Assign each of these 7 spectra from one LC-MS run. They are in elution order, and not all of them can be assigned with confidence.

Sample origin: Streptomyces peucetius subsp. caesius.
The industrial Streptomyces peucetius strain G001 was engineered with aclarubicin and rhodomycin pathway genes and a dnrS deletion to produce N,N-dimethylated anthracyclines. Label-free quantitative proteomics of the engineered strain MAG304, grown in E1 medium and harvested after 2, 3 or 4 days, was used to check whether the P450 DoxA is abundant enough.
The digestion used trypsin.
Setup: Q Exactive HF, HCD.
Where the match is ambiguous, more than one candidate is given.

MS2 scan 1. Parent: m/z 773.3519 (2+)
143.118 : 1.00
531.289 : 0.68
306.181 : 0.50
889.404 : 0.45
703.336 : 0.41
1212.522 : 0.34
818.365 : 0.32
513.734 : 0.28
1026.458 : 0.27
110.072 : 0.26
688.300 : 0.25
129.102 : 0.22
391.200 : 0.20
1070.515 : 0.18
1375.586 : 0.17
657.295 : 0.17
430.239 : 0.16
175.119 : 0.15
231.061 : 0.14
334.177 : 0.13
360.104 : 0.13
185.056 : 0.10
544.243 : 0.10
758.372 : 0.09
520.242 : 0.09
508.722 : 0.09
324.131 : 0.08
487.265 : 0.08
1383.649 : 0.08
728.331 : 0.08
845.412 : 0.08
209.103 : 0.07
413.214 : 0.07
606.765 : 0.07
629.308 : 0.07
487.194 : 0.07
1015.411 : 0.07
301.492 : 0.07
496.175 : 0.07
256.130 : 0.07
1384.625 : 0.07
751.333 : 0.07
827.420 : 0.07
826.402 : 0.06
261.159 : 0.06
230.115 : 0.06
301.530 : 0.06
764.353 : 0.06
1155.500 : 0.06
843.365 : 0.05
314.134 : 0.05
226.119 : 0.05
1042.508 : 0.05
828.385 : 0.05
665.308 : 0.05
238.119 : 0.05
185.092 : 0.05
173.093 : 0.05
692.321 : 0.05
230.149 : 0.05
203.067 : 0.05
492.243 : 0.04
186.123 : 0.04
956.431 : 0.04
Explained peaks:
| m/z | ion |
|---|---|
| 175.119 | y1 |
| 430.239 | y4 |
| 531.289 | y5 |
| 703.336 | y7 |
| 818.365 | y8 |
| 889.404 | y9 |
| 1026.458 | y10 |
| 513.734 | y10 2+ |
| 1155.500 | y11 |
| 1212.522 | y12 |
| 606.765 | y12 2+ |
| 1375.586 | y13 |
| 688.300 | y13 2+ |
| 334.177 | b2 |
| 391.200 | b3 |
| 520.242 | b4 |
| 657.295 | b5 |
| 728.331 | b6 |
| 843.365 | b7 |
| 1015.411 | b9 |
| 413.214 | y4-NH3 |
| 143.118 | a1 |
| 306.181 | a2 |
| 492.243 | a4 |
| 629.308 | a5 |
| 764.353 | precursor-H2O 2+ |
| 185.092 | PS internal |
| 209.103 | HA internal |
| 238.119 | PSA-H2O internal |
| 256.130 | PSA internal |
| 314.134 | DTP internal |
| 324.131 | GEH internal |
| 487.194 | YGEH internal |
| 110.072 | immonium H |
Peptide: (+57.02)-IYGEHADGDTPSAR (probable)
Explained intensity: 75% | Source protein: Class I SAM-dependent methyltransferase (OGH68_24605, A0ABY6II33) | Measured neutral mass: 1544.689 Da

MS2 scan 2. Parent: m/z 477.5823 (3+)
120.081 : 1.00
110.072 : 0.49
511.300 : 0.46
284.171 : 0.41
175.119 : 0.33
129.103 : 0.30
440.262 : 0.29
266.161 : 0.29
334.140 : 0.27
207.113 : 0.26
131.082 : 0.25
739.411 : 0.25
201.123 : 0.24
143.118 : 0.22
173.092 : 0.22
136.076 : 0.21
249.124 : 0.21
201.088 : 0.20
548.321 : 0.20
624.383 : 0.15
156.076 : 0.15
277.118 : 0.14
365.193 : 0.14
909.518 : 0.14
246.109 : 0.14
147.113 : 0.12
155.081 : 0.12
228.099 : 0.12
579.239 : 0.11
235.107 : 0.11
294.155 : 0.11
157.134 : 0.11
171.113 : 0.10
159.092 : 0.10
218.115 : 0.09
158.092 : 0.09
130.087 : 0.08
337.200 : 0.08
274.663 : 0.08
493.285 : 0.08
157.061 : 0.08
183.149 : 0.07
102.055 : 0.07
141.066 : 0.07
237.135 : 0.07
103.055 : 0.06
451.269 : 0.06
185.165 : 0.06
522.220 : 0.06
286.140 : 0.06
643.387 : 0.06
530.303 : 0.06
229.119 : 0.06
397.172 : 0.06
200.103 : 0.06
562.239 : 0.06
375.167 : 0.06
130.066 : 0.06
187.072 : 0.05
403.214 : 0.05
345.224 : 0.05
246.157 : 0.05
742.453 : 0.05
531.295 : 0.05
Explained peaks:
| m/z | ion |
|---|---|
| 147.113 | y1 |
| 284.171 | y2 |
| 440.262 | y4 |
| 511.300 | y5 |
| 624.383 | y6 |
| 739.411 | y7 |
| 909.518 | y9 |
| 246.109 | b2 |
| 522.220 | b4 |
| 579.239 | b5 |
| 129.103 | y1-H2O |
| 130.087 | y1-NH3 |
| 266.161 | y2-H2O |
| 228.099 | b2-H2O |
| 375.167 | b3-H2O |
| 131.082 | a1 |
| 218.115 | a2 |
| 143.118 | GI-CO internal |
| 171.113 | GI internal |
| 187.072 | EG internal |
| 201.123 | ID-CO internal |
| 207.113 | SF-CO internal |
| 229.119 | ID internal |
| 235.107 | SF internal |
| 237.135 | VH internal |
| 249.124 | FE-CO internal |
| 277.118 | FE internal |
| 286.140 | GID internal |
| 294.155 | GVH internal |
| 334.140 | FEG internal |
| 365.193 | AGVH internal |
| 102.055 | immonium E |
| 110.072 | immonium H |
| 120.081 | immonium F |
Peptide: (+57.02)-TSFEGIDIAGVHK (favoured)
Measured neutral mass: 1429.725 Da

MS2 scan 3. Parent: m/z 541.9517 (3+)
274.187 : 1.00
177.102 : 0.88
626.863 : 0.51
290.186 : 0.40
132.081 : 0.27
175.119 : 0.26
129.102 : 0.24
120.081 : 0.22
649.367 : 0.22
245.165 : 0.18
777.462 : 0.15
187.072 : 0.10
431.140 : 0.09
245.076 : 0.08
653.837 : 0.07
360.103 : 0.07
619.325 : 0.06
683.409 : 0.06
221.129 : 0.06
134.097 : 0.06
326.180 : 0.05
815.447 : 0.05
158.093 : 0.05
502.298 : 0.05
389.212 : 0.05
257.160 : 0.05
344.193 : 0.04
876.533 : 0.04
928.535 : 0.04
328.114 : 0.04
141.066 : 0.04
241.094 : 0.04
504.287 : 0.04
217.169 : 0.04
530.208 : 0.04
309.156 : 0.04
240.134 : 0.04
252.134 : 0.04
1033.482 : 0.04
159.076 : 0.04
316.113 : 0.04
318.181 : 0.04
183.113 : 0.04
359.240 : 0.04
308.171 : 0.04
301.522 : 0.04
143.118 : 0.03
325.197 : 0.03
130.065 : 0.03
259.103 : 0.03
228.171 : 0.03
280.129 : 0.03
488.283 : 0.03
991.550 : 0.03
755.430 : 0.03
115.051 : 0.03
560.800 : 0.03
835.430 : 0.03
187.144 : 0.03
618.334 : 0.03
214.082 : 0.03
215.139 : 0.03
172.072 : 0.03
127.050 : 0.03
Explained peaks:
| m/z | ion |
|---|---|
| 175.119 | y1 |
| 274.187 | y2 |
| 502.298 | y4 |
| 649.367 | y5 |
| 777.462 | y6 |
| 876.533 | y7 |
| 991.550 | y8 |
| 560.800 | y9 2+ |
| 653.837 | y11 2+ |
| 318.181 | b2 |
| 158.093 | y1-NH3 |
| 257.160 | y2-NH3 |
| 177.102 | a1 |
| 290.186 | a2 |
| 159.076 | AD-CO internal |
| 187.072 | AD internal |
| 228.171 | VK internal |
| 245.076 | DE internal |
| 316.113 | ADE internal |
| 360.103 | DED internal |
| 431.140 | ADED internal |
| 120.081 | immonium F |
Peptide: (+57.02)-FIADEDVKFIDVR (favoured)
Measured neutral mass: 1622.833 Da

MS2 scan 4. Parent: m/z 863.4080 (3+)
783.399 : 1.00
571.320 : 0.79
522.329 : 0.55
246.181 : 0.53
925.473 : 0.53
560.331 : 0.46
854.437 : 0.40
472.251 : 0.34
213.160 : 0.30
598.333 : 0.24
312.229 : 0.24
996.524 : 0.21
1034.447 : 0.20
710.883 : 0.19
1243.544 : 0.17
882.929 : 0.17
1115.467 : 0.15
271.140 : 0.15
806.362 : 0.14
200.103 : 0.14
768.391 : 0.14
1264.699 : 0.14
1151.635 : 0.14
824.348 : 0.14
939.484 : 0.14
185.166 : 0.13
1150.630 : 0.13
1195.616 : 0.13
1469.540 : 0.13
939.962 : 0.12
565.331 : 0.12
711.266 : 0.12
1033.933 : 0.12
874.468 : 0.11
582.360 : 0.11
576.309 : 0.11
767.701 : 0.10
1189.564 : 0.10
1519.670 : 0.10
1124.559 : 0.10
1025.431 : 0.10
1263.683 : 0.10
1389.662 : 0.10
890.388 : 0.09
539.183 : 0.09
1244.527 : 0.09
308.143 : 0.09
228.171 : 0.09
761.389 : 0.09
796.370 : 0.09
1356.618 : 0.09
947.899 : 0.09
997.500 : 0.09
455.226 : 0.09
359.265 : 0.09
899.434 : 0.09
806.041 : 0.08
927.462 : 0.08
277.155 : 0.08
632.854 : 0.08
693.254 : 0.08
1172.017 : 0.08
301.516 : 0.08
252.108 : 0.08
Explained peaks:
| m/z | ion |
|---|---|
| 246.181 | y2 |
| 359.265 | y3 |
| 522.329 | y4 |
| 560.331 | y9 2+ |
| 710.883 | y11 2+ |
| 768.391 | y12 2+ |
| 854.437 | y14 2+ |
| 882.929 | y15 2+ |
| 939.484 | y16 2+ |
| 767.701 | y20 3+ |
| 806.041 | y21 3+ |
| 711.266 | b7 |
| 824.348 | b8 |
| 1469.540 | b14 |
| 1033.933 | b19 2+ |
| 1115.467 | b20 2+ |
| 1172.017 | b21 2+ |
| 228.171 | y2-H2O |
| 693.254 | b7-H2O |
| 1025.431 | b19-NH3 2+ |
Peptide: ATN(+0.98)GDNHLGGDDWDQRVVDYLVK (favoured); else ATNGDN(+0.98)HLGGDDWDQRVVDYLVK (outside chance)
Source protein: Chaperone protein DnaK (dnaK, A0ABY6IB50) | Measured neutral mass: 2587.202 Da

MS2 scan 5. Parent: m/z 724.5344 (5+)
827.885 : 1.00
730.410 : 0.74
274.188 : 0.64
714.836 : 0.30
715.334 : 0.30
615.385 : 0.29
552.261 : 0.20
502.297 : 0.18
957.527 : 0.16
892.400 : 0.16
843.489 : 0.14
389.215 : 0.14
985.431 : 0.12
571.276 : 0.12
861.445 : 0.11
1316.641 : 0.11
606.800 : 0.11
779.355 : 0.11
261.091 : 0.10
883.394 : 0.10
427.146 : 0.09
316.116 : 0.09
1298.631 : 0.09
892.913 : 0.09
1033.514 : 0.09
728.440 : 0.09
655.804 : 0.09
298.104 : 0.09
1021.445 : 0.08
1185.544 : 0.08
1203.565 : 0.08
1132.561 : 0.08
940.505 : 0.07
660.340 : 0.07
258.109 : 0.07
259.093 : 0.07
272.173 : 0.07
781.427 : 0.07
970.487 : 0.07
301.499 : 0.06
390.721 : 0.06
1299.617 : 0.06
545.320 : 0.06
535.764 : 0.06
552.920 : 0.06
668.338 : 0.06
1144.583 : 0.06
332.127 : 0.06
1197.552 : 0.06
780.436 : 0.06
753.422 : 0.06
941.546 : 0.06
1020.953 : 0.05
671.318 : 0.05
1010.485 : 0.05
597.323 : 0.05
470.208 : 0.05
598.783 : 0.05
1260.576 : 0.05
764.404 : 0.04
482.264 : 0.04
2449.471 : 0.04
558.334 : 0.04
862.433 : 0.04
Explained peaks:
| m/z | ion |
|---|---|
| 597.323 | y4 |
| 535.764 | y9 2+ |
| 571.276 | y10 2+ |
| 606.800 | y11 2+ |
| 671.318 | y12 2+ |
| 714.836 | y13 2+ |
| 779.355 | y14 2+ |
| 827.885 | y15 2+ |
| 552.261 | y15 3+ |
| 892.400 | y16 2+ |
| 985.431 | y18 2+ |
| 1020.953 | y19 2+ |
| 316.116 | b3 |
| 1203.565 | b11 |
| 1316.641 | b12 |
| 883.394 | y16-H2O 2+ |
| 298.104 | b3-H2O |
| 427.146 | b4-H2O |
| 1185.544 | b11-H2O |
| 1298.631 | b12-H2O |
| 1299.617 | b12-NH3 |
| 715.334 | b13-H2O 2+ |
| 1021.445 | b19-H2O 2+ |
| 258.109 | EAG internal |
| 259.093 | EE internal |
| 261.091 | ME internal |
| 332.127 | MEA internal |
Peptide: EADEVN(+0.98)ARFVALMEAGEEPESEAAMAAAEEHRR isolated at M+2 (probable)
Explained intensity: 48% | Measured neutral mass: 3617.636 Da (M+2 peak)

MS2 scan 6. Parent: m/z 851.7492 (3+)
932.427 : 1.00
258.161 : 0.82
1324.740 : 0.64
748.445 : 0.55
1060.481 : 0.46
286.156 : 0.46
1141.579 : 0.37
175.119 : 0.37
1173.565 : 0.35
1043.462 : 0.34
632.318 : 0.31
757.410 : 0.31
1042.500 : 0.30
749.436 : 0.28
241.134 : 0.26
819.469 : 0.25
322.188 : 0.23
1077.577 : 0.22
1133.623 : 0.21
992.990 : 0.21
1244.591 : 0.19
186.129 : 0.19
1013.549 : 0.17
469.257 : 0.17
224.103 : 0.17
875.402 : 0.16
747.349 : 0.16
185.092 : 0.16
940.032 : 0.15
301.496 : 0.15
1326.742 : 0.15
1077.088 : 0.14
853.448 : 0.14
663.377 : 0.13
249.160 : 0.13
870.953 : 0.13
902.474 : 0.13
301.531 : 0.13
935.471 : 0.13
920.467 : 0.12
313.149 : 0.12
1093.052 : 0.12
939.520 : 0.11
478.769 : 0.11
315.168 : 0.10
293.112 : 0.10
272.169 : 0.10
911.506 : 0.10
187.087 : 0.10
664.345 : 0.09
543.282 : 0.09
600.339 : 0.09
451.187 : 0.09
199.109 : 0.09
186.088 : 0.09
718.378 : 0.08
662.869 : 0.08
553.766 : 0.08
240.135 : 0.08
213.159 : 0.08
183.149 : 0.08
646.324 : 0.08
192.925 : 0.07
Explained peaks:
| m/z | ion |
|---|---|
| 175.119 | y1 |
| 322.188 | y2 |
| 469.257 | y3 |
| 632.318 | y4 |
| 747.349 | y5 |
| 875.402 | y6 |
| 932.427 | y7 |
| 1060.481 | y8 |
| 1173.565 | y9 |
| 1244.591 | y10 |
| 315.168 | b3 |
| 543.282 | b5 |
| 757.410 | b7 |
| 920.467 | b8 |
| 553.766 | b10 2+ |
| 1042.500 | b19 2+ |
| 1043.462 | y8-NH3 |
| 902.474 | b8-H2O |
Peptide: DAKIDTLYEGTTAIQGQDYFFR isolated at M+1 (secure)
Explained intensity: 37% | Source protein: Acyl-CoA dehydrogenase (OGH68_19045, A0ABY6I8U2) | Measured neutral mass: 2552.226 Da (M+1 peak)

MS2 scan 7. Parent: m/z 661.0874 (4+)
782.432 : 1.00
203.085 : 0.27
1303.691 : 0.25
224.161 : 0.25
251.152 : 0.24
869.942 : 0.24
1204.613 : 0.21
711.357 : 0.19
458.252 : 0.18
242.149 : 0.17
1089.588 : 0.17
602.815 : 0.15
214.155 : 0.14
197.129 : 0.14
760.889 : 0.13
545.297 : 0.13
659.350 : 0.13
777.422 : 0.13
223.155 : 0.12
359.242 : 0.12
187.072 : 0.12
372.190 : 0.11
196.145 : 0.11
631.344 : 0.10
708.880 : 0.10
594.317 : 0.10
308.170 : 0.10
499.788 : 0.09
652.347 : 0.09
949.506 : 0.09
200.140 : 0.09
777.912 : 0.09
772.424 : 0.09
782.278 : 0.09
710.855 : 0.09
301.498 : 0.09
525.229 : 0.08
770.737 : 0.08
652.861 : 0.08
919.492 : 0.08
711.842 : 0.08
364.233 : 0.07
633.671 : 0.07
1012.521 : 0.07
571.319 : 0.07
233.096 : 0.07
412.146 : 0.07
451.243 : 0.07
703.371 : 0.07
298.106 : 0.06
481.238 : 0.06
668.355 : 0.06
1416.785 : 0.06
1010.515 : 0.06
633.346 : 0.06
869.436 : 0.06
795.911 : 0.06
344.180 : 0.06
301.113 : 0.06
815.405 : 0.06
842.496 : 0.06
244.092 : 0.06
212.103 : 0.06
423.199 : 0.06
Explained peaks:
| m/z | ion |
|---|---|
| 458.252 | y3 |
| 782.432 | y6 |
| 919.492 | y7 |
| 1089.588 | y9 |
| 545.297 | y9 2+ |
| 1204.613 | y10 |
| 602.815 | y10 2+ |
| 1303.691 | y11 |
| 652.347 | y11 2+ |
| 1416.785 | y12 |
| 777.422 | y13 2+ |
| 770.737 | y20 3+ |
| 203.085 | b2 |
| 668.355 | y5-NH3 |
| 301.113 | GEN internal |
| 308.170 | GLH internal |
| 344.180 | LTE internal |
| 364.233 | LHI internal |
| 423.199 | N(+0.98)GLH internal |
| 481.238 | TELH internal |
Peptide: AMEGENLTELHIVN(+0.98)GLHPNLPWR (probable)
Explained intensity: 42% | Source protein: Aminodeoxyfutalosine synthase (mqnE, A0ABY6I9M1) | Measured neutral mass: 2640.320 Da